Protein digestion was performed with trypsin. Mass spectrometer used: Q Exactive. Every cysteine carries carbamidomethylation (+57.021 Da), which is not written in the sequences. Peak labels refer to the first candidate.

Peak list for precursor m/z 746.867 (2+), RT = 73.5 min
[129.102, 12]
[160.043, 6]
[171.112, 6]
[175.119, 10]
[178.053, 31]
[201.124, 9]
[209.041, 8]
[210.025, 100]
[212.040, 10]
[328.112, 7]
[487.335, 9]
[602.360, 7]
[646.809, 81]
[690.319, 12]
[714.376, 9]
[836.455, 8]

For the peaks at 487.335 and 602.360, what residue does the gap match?
Peak-to-peak difference 115.025; matches aspartate (D), residue mass 115.027.

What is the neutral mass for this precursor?
1491.719 Da, calculated as (m/z − 1.00728) × 2.

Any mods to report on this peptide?
None to report.

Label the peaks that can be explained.
y1 (175.119) | b2 (201.124) | internal PDD (328.112) | y4 (487.335) | y5 (602.360) | y11(2+) (646.809) | y12(2+) (690.319) | y7 (836.455)

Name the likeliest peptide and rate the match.
LSPDDEAYDIAKR
Probability: 0.99
Lower-ranked matches: n/a

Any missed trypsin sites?
The peptide has 1, after K12.

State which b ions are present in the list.
b2.

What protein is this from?
Type VI secretion system contractile sheath large subunit (PA1658, Q9I367), residues 28 to 40.